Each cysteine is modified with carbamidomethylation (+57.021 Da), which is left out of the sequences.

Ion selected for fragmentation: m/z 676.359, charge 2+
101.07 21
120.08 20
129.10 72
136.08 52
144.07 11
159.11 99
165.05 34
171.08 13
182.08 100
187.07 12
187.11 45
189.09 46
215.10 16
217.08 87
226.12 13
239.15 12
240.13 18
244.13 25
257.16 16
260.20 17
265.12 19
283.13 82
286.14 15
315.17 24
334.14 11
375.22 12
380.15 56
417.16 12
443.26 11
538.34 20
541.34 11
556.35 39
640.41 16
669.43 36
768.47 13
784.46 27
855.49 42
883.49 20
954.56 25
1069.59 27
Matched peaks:
182.08 → y1 +Y
283.13 → y2 +T
187.11 → b2 +SV
315.17 → b3 +Q
443.26 → b4 +K
556.35 → b5 +L
669.43 → b6 +L
784.46 → b7 +D
855.49 → b8 +A
954.56 → b9 +V
1069.59 → b10 +D
265.12 → y2-H2O
380.15 → y3-H2O
538.34 → b5-H2O
159.11 → a2
187.07 → internal DA
189.09 → internal DT-CO
215.10 → internal VD
217.08 → internal DT
257.16 → internal QK
286.14 → internal DAV
101.07 → Q immonium
136.08 → Y immonium
Sequences that fit:
* SVQKLLDAVDTY (confidence 0.99)
Intensity explained: 73% | Bonds covered: 10 of 11 | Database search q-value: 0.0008 | Protein: Elongation factor Tu, mitochondrial (TUFM, P49411) | Measured neutral mass: 1350.703 Da | Residues whose order the peaks leave open: S1-V2

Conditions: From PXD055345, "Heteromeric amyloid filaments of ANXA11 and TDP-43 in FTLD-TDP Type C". The specimen is from Homo sapiens. Sample conditions: material: prefrontal cortex, sarkosyl-insoluble filament extract; clinical group: FTLD-TDP type C; extract: sarkosyl-insoluble, chymotrypsin digest; fraction: 3. Proteins were subjected to digestion with chymotrypsin. Instrument: Q Exactive Plus; fragmentation: HCD.